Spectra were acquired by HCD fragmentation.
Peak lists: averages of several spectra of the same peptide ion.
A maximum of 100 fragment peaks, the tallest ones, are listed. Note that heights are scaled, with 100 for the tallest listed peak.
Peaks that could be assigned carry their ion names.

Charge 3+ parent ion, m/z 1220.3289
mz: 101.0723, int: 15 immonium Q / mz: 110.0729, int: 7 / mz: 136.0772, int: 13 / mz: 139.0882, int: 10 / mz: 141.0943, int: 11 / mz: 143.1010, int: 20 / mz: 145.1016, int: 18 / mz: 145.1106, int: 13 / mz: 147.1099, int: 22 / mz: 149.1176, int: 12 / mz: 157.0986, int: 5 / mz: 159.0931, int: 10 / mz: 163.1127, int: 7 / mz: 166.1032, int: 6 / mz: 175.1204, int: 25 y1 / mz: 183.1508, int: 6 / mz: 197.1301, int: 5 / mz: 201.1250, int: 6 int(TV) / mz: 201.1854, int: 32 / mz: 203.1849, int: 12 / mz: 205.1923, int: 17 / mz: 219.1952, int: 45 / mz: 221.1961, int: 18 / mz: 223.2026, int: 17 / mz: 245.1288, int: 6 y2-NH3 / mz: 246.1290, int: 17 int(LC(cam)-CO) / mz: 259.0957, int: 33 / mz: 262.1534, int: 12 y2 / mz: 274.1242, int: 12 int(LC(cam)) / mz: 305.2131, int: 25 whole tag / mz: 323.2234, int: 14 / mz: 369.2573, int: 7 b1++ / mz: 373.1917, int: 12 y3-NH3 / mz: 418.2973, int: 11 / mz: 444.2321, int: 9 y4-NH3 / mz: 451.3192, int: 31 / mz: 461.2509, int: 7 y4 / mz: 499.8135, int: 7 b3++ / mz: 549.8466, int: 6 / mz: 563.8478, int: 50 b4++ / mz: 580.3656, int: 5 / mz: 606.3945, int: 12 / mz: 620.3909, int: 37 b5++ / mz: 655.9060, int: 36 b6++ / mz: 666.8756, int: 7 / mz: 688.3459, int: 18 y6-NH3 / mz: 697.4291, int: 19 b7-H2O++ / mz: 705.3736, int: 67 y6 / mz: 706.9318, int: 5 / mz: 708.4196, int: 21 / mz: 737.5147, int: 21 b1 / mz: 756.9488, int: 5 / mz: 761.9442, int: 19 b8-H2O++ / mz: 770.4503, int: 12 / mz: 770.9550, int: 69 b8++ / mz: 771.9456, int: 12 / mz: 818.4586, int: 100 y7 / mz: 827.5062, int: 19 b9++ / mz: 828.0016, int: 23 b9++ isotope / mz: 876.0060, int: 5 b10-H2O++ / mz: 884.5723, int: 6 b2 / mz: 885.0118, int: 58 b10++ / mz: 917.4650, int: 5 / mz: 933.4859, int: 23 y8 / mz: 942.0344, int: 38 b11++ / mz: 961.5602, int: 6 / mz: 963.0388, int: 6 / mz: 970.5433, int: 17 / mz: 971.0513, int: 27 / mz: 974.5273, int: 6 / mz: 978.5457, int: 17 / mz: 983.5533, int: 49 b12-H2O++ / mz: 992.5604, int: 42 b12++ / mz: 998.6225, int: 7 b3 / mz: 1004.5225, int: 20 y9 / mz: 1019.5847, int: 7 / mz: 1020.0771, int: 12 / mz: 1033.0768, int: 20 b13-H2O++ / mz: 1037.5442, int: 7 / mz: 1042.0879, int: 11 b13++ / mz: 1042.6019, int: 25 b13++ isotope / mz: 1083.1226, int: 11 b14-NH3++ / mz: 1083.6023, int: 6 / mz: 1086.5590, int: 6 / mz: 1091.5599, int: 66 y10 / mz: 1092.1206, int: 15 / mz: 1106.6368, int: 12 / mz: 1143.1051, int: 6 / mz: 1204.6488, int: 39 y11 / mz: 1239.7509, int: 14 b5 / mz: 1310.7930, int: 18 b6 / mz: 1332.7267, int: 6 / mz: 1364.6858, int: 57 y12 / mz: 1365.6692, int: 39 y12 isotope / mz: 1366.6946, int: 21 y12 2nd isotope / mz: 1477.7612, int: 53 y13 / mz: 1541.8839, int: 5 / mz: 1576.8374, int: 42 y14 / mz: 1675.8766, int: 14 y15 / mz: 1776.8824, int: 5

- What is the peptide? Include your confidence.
  (itraq8)-K(itraq8)FNQLATEIDNTVVLC(cam)ISADLPFAQSR
Conf.: 0.99

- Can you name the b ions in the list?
  b1, b2, b3, b4, b5, b6, b8, b9, b10, b11, b12 and b13.